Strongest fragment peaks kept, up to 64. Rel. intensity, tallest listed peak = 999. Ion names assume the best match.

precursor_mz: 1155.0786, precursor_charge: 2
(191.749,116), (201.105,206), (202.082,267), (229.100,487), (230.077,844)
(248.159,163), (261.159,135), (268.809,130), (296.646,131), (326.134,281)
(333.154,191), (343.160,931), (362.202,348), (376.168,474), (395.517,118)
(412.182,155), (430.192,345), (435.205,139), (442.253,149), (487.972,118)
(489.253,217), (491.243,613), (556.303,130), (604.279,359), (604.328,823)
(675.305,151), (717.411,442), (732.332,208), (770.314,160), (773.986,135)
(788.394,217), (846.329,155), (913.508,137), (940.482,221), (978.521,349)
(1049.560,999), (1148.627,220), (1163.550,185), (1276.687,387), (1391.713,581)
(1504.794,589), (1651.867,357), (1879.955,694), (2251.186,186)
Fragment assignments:
248.159: y2 +TK
362.202: y3 +N
491.243: y4 +E
604.328: y5 +I
717.411: y6 +I
978.521: y8 +NF
1049.560: y9 +A
1148.627: y10 +V
1276.687: y11 +Q
1391.713: y12 +D
1504.794: y13 +L
1651.867: y14 +F
1879.955: y16 +PM
940.482: y16^2+
230.077: b2 +ND
343.160: b3 +L
430.192: b4 +S
326.134: b3-NH3
412.182: b4-H2O
202.082: a2
201.105: internal PM-CO
229.100: internal PM
261.159: internal FL
333.154: internal ANF
376.168: internal PMF
489.253: internal PMFL
604.279: internal PMFLD
732.332: internal PMFLDQ
Top hit: NDLSPMFLDQVANFIIENTK
ID confidence: 0.99
Modifications: none | Formula: C103H161N25O33S | Mass error: +0.7 ppm | Cleavages seen: 15 of 19 | From protein: Phospholipase A2-activating protein (PLAA, A0A671YXC1) | Taxon: Sparus aurata | Observed mass: 2308.143 Da

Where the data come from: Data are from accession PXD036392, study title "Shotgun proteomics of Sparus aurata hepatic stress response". The sample comes from Sparus aurata. Protein cleavage by trypsin. Instrument: Q Exactive.